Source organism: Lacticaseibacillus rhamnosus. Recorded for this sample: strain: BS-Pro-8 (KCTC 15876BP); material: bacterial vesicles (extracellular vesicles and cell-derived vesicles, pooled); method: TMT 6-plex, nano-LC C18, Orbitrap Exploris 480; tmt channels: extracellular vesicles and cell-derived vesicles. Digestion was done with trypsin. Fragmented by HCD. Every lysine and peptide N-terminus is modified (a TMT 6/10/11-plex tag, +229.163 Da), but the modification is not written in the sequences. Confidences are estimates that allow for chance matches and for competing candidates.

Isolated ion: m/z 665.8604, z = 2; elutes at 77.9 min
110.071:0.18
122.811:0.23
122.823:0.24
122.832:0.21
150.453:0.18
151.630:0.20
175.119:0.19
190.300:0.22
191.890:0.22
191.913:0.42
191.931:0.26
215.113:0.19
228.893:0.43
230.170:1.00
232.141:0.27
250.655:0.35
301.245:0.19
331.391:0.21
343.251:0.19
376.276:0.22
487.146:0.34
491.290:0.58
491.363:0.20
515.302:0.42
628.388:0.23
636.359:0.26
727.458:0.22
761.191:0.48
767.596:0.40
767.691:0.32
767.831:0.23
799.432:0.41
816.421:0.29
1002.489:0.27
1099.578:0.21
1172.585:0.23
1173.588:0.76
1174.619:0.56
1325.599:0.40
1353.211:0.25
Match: VADLVNEEGR
Match confidence: 99%
Alternatives: none close
Mods: only the fixed ones
Chemical formula: C53[13C]4H96N15[15N]O20
Calculated monoisotopic mass: 1329.7091 Da
Error: -2.2 ppm
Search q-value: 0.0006
Taxon: Lacticaseibacillus rhamnosus
Precursor neutral mass: 1329.706 Da
Order not shown by the fragments: A2-D3, N6-E8
Fragment annotation:
110.071:0.18 = ?
122.811:0.23 = ?
122.823:0.24 = ?
122.832:0.21 = ?
150.453:0.18 = ?
151.630:0.20 = ?
175.119:0.19 = y1
190.300:0.22 = ?
191.890:0.22 = ?
191.913:0.42 = ?
191.931:0.26 = ?
215.113:0.19 = y2-17
228.893:0.43 = ?
230.170:1.00 = intact tag
232.141:0.27 = y2
250.655:0.35 = ?
301.245:0.19 = a1
331.391:0.21 = ?
343.251:0.19 = ?
376.276:0.22 = ?
487.146:0.34 = ?
491.290:0.58 = ?
491.363:0.20 = ?
515.302:0.42 = b3
628.388:0.23 = b4
636.359:0.26 = ?
727.458:0.22 = b5
761.191:0.48 = ?
767.596:0.40 = ?
767.691:0.32 = ?
767.831:0.23 = ?
799.432:0.41 = ?
816.421:0.29 = y7
1002.489:0.27 = y9
1099.578:0.21 = b8
1172.585:0.23 = ?
1173.588:0.76 = ?
1174.619:0.56 = ?
1325.599:0.40 = ?
1353.211:0.25 = ?